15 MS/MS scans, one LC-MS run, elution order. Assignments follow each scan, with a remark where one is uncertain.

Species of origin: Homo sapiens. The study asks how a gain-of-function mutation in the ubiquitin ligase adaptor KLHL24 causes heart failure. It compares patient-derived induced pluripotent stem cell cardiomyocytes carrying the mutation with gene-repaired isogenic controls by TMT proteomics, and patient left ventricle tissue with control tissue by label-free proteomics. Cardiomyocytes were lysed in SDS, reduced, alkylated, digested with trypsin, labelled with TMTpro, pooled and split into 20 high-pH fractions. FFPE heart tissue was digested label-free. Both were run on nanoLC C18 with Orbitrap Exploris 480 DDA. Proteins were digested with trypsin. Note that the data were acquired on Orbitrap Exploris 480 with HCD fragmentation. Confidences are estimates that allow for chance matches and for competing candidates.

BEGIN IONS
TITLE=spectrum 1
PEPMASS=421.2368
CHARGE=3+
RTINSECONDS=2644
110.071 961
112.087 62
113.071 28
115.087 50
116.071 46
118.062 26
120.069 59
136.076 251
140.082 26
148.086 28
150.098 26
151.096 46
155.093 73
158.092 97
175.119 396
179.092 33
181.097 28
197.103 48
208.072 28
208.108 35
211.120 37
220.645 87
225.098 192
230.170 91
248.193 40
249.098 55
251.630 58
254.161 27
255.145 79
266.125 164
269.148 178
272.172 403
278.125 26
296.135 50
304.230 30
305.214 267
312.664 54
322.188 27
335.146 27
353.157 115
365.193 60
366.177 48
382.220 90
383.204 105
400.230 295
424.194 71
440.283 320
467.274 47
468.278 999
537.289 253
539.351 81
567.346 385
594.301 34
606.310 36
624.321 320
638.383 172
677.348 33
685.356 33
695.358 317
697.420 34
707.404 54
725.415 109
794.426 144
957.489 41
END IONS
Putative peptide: [+304.2071]-YVASHQPR
Assignment confidence: high
Annotated peaks:
110.071	imm(H)
112.087	imm(R-NH3)
136.076	imm(Y)
158.092	y1-NH3
175.119	y1
197.103	int(SH-CO)
225.098	int(SH)
254.161	y2-H2O
255.145	y2-NH3
266.125	int(HQ)
269.148	y4++
272.172	y2
278.125	int(ASH-H2O)
296.135	int(ASH)
305.214	cleaved tag
312.664	y5++
335.146	int(SHQ-H2O)
353.157	int(SHQ)
382.220	y3-H2O
383.204	y3-NH3
400.230	y3
424.194	int(ASHQ)
440.283	a1
468.278	b1
537.289	y4
539.351	a2
567.346	b2
606.310	y5-H2O
624.321	y5
638.383	b3
677.348	y6-H2O
695.358	y6
697.420	a4
707.404	b4-H2O
725.415	b4
794.426	y7

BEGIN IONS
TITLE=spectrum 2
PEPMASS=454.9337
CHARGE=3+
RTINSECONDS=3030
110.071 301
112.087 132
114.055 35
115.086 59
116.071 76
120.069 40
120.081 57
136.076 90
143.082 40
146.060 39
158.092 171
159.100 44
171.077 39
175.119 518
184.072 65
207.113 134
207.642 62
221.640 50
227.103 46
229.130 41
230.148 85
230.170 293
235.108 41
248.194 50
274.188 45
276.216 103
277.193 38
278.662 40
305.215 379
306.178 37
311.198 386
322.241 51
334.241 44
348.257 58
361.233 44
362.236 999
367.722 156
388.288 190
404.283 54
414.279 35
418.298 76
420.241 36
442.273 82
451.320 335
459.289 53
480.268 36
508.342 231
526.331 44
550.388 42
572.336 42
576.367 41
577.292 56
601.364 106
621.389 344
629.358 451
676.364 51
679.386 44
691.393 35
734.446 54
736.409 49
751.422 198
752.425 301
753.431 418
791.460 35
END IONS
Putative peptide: [+304.2071]-GPP[+15.9949]GP[+15.9949]P[+15.9949]GK[+304.2071]
Assignment confidence: fairly high
Annotated peaks:
305.215	cleaved tag
311.198	y3++
334.241	a1
362.236	b1
367.722	y4++
451.320	y1
459.289	b2
508.342	y2
572.336	b3
601.364	a4
621.389	y3
629.358	b4
791.460	y5

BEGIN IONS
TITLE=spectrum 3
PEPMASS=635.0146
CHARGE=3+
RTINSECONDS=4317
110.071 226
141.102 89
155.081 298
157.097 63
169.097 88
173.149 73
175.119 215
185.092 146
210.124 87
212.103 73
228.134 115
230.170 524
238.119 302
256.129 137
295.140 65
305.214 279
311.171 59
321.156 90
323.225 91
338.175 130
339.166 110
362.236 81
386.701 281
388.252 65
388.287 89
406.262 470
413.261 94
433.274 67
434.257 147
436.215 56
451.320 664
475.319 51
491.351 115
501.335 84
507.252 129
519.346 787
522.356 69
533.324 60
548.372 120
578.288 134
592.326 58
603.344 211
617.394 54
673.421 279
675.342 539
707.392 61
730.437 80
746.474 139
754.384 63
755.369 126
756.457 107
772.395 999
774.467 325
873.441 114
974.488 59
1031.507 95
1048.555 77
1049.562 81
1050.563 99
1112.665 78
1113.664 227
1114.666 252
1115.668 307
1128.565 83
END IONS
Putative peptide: [+304.2071]-TLPGTPGTTPPAASSSR at M+1
Assignment confidence: high
Annotated peaks:
141.102	int(PA-CO)
155.081	int(PG)
169.097	int(PA)
175.119	y1
238.119	int(PGT-H2O)
256.129	int(PGT)
305.214	cleaved tag
338.175	y7++
386.701	y8++
406.262	b1
436.215	y4
491.351	a2
501.335	b2-H2O
507.252	y5
519.346	b2
578.288	y6
673.421	b4
675.342	y7
746.474	a5
754.384	y8-H2O
755.369	y8-NH3
756.457	b5-H2O
772.395	y8
774.467	b5
873.441	y9
974.488	y10
1031.507	y11
1128.565	y12

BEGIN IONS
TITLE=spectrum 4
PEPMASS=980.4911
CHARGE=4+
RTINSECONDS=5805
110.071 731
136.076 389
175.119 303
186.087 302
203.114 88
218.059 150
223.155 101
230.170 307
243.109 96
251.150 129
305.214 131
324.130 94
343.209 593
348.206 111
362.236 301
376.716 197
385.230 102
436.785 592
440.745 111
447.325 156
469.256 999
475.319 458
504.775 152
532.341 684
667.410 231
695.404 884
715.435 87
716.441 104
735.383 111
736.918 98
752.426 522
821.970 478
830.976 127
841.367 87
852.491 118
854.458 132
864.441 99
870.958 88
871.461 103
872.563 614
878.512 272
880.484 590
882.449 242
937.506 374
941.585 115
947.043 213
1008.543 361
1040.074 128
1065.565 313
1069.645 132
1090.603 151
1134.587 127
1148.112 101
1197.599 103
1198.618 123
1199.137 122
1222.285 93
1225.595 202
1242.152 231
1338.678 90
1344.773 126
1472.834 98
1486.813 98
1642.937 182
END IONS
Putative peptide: [+304.2071]-GIGYGQGAGC[+57.0215]LSTDTGEHLGLQFQQS[+79.9663]PK[+304.2071]PAR
Assignment confidence: high
Annotated peaks:
110.071	imm(H)
136.076	imm(Y)
175.119	y1
186.087	int(GQ)
218.059	int(GC[+57.0215])
223.155	int(HL-CO)
243.109	int(GQG)
251.150	int(HL)
305.214	cleaved tag
324.130	int(GEH)
343.209	y3
362.236	b1
436.785	y5++
447.325	a2
475.319	b2
532.341	b3
667.410	a4
695.404	b4
736.918	y10-H3PO4++
752.426	b5
821.970	y12-H3PO4++
852.491	a6
870.958	y12++
871.461	y12++ isotope
872.563	y5
878.512	y13-H3PO4++
880.484	b6
937.506	b7
941.585	y6-H3PO4
947.043	y14-H3PO4++
1008.543	b8
1040.074	y16-H3PO4++
1065.565	b9
1069.645	y7-H3PO4
1090.603	y17-H3PO4++
1148.112	y18-H3PO4++
1197.599	a10
1225.595	b10
1242.152	y20-H3PO4++
1338.678	b11
1344.773	y9-H3PO4
1472.834	y10-H3PO4
1642.937	y12-H3PO4

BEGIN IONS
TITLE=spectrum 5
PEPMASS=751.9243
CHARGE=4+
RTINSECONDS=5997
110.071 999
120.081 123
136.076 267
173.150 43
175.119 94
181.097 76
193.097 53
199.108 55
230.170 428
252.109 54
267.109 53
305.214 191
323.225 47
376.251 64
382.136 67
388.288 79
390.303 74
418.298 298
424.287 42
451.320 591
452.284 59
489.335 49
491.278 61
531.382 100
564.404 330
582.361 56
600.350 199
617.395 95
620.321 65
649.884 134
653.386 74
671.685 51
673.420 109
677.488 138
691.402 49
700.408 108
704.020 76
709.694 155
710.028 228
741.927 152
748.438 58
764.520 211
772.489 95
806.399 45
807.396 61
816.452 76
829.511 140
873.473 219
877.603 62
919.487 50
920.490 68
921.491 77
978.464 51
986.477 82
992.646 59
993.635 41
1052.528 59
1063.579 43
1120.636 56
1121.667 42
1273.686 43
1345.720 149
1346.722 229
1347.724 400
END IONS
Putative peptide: [+304.2071]-FK[+304.2071]EGEVTTMNHEDLSLLK[+304.2071] at M+1
Assignment confidence: high
Annotated peaks:
110.071	imm(H)
120.081	imm(F)
252.109	int(NH)
267.109	int(HE)
305.214	cleaved tag
382.136	int(HED)
424.287	a1
451.320	y1
452.284	b1
564.404	y2
600.350	b5++
649.884	b6++
677.488	y3
691.402	b7-H2O++
700.408	b7++
709.694	b13+++
710.028	b13+++ isotope
741.927	b8-H2O++
764.520	y4
816.452	b9++
873.473	b10++
877.603	y5
1121.667	y7

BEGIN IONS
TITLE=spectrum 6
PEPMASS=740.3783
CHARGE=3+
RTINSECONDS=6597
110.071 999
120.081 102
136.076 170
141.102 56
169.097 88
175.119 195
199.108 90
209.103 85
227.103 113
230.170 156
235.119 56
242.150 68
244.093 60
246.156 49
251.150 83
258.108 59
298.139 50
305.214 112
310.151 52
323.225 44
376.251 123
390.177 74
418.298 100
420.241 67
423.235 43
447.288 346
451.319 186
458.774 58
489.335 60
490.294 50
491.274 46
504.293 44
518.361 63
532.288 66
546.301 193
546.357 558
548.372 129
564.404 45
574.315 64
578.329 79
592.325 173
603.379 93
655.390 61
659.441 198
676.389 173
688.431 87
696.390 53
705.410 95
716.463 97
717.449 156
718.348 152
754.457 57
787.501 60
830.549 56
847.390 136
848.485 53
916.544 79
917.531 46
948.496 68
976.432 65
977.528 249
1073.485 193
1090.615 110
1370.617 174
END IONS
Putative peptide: [+304.2071]-DATLQDMGTYVVM[+15.9949]VGAAR at M+1
Assignment confidence: low
Next best: [+304.2071]-DATLQDM[+15.9949]GTYVVMVGAAR at M+1 - very low
Too few site-determining ions to place the modification firmly.
Annotated peaks (top candidate):
136.076	imm(Y)
175.119	y1
246.156	y2
305.214	cleaved tag
420.241	b1
491.274	b2
574.315	b3-H2O
592.325	b3
655.390	y7-CH4SO
705.410	b4
754.457	y8-CH4SO
948.496	b6

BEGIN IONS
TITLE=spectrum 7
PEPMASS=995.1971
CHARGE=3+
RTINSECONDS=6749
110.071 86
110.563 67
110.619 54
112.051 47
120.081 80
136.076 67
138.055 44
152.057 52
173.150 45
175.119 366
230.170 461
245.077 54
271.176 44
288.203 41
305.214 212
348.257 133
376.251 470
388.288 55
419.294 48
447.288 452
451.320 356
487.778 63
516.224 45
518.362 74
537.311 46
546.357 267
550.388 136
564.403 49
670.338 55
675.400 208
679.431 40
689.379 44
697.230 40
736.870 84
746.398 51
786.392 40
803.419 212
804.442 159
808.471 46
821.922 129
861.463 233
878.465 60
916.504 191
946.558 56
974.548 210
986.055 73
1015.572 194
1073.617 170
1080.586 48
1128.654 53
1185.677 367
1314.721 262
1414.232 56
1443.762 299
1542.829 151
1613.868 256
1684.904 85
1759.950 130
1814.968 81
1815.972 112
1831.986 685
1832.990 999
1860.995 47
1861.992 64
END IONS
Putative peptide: [+304.2071]-YSDRPTTAFELGLFGSQEEVK[+304.2071] at M+1
Assignment confidence: fairly high
Annotated peaks:
120.081	imm(F)
136.076	imm(Y)
305.214	cleaved tag
451.320	y1
550.388	y2
670.338	b3
679.431	y3
736.870	b10++
808.471	y4
821.922	b12++
878.465	b13++
1080.586	y7

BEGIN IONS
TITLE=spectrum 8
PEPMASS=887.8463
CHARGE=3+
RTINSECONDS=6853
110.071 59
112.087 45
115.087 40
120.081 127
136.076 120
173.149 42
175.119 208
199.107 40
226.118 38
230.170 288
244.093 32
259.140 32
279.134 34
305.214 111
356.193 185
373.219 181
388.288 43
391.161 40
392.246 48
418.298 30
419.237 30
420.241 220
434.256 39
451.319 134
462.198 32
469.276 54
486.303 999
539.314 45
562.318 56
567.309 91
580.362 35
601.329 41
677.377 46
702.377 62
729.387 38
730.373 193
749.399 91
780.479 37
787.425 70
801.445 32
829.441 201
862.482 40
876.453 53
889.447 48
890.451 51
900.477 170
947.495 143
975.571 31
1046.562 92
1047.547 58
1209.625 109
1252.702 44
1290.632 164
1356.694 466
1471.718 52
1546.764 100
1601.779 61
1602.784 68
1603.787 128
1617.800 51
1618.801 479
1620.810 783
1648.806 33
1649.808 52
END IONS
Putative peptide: [+304.2071]-SLEDLLSEK[+304.2071]QESLEK[+304.2071] at M+1
Assignment confidence: fairly high
Annotated peaks:
305.214	cleaved tag
392.246	b1
451.319	y1
580.362	y2
749.399	b4
780.479	y4
862.482	b5
975.571	b6

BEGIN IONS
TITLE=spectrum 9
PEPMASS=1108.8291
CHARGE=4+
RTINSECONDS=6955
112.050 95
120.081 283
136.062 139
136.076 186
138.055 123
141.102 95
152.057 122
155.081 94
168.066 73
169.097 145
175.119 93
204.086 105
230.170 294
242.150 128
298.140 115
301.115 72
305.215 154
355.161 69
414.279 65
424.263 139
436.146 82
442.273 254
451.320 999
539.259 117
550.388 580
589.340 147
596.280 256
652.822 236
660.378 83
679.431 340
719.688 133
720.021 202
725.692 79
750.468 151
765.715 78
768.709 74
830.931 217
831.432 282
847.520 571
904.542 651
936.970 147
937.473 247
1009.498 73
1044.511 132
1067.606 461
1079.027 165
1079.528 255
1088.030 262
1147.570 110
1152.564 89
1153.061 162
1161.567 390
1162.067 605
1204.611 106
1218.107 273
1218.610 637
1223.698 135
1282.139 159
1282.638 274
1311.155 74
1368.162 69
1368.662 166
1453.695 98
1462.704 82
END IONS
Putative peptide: [+304.2071]-HFAC[+57.0215]EQNLLSRPDGSASFLQGDTSVLAGVYGPAEVK[+304.2071] at M+3
Assignment confidence: high
Annotated peaks:
120.081	imm(F)
136.076	imm(Y)
141.102	int(PA-CO)
155.081	int(GP)
169.097	int(PA)
242.150	int(LQ)
298.140	int(PAE)
301.115	int(QGD)
305.215	cleaved tag
355.161	int(GPAE)
414.279	a1
424.263	y5++
442.273	b1
451.320	y1
539.259	b6++
550.388	y2
589.340	b2
596.280	b7++
652.822	b8++
660.378	b3
679.431	y3
725.692	b17+++
750.468	y4
830.931	b11++
831.432	b11++ isotope
847.520	y5
904.542	y6
936.970	b13++
937.473	b13++ isotope
1044.511	b16++
1067.606	y7
1079.027	b17-H2O++
1079.528	b17-NH3++
1088.030	b17++
1152.564	b18-H2O++
1153.061	b18-NH3++
1161.567	b18++
1162.067	b18++ isotope
1218.107	b19++
1218.610	b19++ isotope
1223.698	y9
1282.139	b20++
1282.638	b20++ isotope
1368.162	b22++
1368.662	b22++ isotope
1453.695	b24-NH3++

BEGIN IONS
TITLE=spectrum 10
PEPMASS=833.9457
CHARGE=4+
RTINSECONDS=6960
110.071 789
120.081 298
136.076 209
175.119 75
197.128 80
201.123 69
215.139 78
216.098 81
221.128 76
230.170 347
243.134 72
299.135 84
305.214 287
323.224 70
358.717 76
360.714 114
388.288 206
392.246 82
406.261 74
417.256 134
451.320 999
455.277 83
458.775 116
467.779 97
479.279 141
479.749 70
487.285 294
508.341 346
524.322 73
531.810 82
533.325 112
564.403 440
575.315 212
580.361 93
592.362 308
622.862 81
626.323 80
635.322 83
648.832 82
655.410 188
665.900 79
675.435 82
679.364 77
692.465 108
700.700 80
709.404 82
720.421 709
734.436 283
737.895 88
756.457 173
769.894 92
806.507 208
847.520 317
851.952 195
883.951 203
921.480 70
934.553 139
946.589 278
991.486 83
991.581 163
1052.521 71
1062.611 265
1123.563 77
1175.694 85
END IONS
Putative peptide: [+304.2071]-RFESIPDM[+15.9949]LELDHLTVSGDVTFGK[+304.2071] at M+2
Assignment confidence: fairly high
Annotated peaks:
110.071	imm(H)
120.081	imm(F)
305.214	cleaved tag
451.320	y1
508.341	y2
575.315	b7++
635.322	b13+++
648.832	b8++
655.410	y3
756.457	y4
769.894	b10++
883.951	b12++

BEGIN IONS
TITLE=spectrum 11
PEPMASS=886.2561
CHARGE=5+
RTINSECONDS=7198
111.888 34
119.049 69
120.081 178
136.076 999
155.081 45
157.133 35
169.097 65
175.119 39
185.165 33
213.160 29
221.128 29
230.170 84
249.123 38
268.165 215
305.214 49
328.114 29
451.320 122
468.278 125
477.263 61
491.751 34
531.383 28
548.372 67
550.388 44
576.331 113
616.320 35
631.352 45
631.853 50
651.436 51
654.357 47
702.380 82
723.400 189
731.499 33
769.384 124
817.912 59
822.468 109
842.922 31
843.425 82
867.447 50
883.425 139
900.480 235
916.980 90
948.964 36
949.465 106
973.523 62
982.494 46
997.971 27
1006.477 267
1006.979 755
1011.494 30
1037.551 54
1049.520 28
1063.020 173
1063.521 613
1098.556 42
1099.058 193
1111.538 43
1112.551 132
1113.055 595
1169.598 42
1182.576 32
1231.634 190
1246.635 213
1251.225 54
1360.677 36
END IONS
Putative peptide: [+304.2071]-GDVFVPMESRPDVVLQGNQMSITFLEPAYPTPGHVHR at M+2
Assignment confidence: fairly high
Annotated peaks:
120.081	imm(F)
136.076	imm(Y)
175.119	y1
305.214	cleaved tag
477.263	b2
576.331	b3
616.320	y11++
702.380	y6
723.400	b4
817.912	b12++
822.468	b5
867.447	b13++
900.480	y8
916.980	b14++
973.523	b15++
1037.551	b16++
1231.634	y11
1360.677	y12

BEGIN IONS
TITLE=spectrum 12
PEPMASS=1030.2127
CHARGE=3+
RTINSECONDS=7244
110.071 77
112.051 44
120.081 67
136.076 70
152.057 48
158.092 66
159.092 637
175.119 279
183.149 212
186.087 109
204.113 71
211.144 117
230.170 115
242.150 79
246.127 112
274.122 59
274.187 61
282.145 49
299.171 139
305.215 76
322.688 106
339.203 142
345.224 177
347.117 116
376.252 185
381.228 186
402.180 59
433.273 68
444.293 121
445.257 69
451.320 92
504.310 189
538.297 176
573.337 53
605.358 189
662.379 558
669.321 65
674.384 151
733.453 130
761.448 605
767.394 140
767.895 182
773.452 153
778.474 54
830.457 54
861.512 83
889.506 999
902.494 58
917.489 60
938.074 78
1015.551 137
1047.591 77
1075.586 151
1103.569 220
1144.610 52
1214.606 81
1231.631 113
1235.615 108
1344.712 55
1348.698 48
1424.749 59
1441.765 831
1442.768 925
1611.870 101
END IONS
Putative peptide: [+304.2071]-AGATGVQWC[+57.0215]LQGLPLQSNEVTEVAVR at M+1
Assignment confidence: high
Annotated peaks:
158.092	y1-NH3
159.092	imm(W)
175.119	y1
183.149	int(LP-CO)
186.087	int(QG)
211.144	int(LP)
242.150	int(LQ)
246.127	int(C[+57.0215]L-CO)
274.122	int(C[+57.0215]L)
274.187	y2
299.171	int(LQG)
305.215	cleaved tag
339.203	int(PLQ)
345.224	y3
347.117	int(WC[+57.0215])
376.252	b1
402.180	int(C[+57.0215]LQ)
433.273	b2
444.293	y4
504.310	b3
573.337	y5
605.358	b4
662.379	b5
669.321	int(PLQSNE)
674.384	y6
733.453	a6
761.448	b6
773.452	y7
861.512	a7
889.506	b7
902.494	y8
1047.591	a8
1075.586	b8
1103.569	y10
1214.606	y11-NH3
1231.631	y11
1235.615	b9
1344.712	y12
1348.698	b10
1424.749	y13-NH3
1441.765	y13
1442.768	y13 isotope
1611.870	y15

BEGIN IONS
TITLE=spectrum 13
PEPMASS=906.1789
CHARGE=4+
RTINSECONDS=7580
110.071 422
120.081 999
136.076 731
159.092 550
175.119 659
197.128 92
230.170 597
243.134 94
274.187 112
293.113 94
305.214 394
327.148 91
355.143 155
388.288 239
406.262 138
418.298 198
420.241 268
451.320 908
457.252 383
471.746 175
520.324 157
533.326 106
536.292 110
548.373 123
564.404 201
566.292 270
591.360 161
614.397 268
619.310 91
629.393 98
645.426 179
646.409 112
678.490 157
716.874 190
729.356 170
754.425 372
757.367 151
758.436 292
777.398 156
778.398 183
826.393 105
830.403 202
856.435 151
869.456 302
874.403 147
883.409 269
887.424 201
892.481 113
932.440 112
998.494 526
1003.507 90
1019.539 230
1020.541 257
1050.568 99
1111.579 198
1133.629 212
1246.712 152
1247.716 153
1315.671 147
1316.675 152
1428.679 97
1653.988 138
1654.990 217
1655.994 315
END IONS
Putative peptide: [+304.2071]-TC[+57.0215]YTGPGGTVEHSNPPC[+57.0215]WGFLEDYAFVVR at M+1
Assignment confidence: high
Annotated peaks:
110.071	imm(H)
120.081	imm(F)
136.076	imm(Y)
159.092	imm(W)
175.119	y1
243.134	int(LE)
274.187	y2
305.214	cleaved tag
355.143	int(PPC[+57.0215])
406.262	b1
520.324	y4
566.292	b2
591.360	y5
729.356	b3
754.425	y6
826.393	b13++
830.403	b4
869.456	y7
874.403	b14-H2O++
883.409	b14++
887.424	b5
998.494	y8
1111.579	y9
1315.671	y11
1316.675	y11 isotope

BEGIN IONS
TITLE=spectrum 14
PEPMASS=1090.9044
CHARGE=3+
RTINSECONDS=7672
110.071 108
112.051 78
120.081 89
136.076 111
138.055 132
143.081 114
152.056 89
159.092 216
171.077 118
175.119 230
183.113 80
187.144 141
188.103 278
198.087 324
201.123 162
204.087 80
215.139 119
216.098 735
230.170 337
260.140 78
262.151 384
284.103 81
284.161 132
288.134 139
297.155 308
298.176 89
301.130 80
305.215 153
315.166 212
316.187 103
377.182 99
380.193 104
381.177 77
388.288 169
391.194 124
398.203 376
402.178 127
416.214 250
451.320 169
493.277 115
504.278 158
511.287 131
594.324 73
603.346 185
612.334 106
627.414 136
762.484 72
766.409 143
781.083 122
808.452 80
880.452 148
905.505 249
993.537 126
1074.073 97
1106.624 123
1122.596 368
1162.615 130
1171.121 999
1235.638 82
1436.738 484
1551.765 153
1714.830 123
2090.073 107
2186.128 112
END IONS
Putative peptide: NTVTLTWNPPK[+304.2071]YDGGSEIINYVLESR
Assignment confidence: high
Annotated peaks:
136.076	imm(Y)
159.092	imm(W)
175.119	y1
183.113	int(TV-H2O)
187.144	int(TL-CO)
188.103	a2
198.087	b2-H2O
201.123	int(TV)
215.139	int(TL)
216.098	b2
260.140	int(TW-CO)
262.151	y2
288.134	int(TW)
297.155	b3-H2O
298.176	int(TLT-H2O)
301.130	int(WN)
305.215	cleaved tag
315.166	b3
316.187	int(TLT)
377.182	int(NYV)
391.194	y3
398.203	b4-H2O
402.178	int(TWN)
416.214	b4
504.278	y4
511.287	b5-H2O
603.346	y5
612.334	b6-H2O
627.414	int(PPK[+304.2071])
766.409	y6
808.452	int(PK[+304.2071]YD)
880.452	y7
905.505	int(PPK[+304.2071]YD)
993.537	y8
1074.073	y16++
1106.624	y9
1122.596	y17++
1162.615	y18-NH3++
1171.121	y18++
1436.738	y13
1551.765	y14
1714.830	y15

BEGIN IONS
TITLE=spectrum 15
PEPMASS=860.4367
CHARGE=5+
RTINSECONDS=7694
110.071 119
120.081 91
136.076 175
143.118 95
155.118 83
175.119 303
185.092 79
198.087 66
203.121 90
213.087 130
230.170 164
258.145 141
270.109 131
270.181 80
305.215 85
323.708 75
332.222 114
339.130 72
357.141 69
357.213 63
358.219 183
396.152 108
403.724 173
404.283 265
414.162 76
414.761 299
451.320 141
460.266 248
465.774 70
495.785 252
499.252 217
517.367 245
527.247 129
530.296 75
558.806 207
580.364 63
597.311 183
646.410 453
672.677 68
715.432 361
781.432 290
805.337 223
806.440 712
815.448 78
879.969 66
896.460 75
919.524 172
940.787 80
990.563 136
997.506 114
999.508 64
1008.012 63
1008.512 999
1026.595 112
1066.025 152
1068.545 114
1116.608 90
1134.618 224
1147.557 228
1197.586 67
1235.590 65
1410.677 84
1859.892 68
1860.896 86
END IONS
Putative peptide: [+304.2071]-VLEC[+57.0215]LASGIVMPDGSGIYDPC[+57.0215]EK[+304.2071]EATDAIGHLDR at M+1
Assignment confidence: high
Annotated peaks:
110.071	imm(H)
136.076	imm(Y)
175.119	y1
185.092	int(PD-CO)
213.087	int(PD)
258.145	int(SGI)
270.109	int(PDG)
270.181	int(GIV)
305.215	cleaved tag
357.141	int(PDGS)
357.213	int(SGIV)
404.283	b1
414.162	int(PDGSG)
517.367	b2
527.247	int(PDGSGI)
597.311	y5
646.410	b3
672.677	y15+++
781.432	y7
806.440	b4
815.448	y12++
879.969	y13++
896.460	y8
919.524	b5
940.787	y23+++
990.563	b6
997.506	y9
999.508	y15-H2O++
1008.512	y15++
1066.025	y16++
1068.545	y10
1116.608	b8-H2O
1134.618	b8
1147.557	y17++
1197.586	y11
1410.677	y23++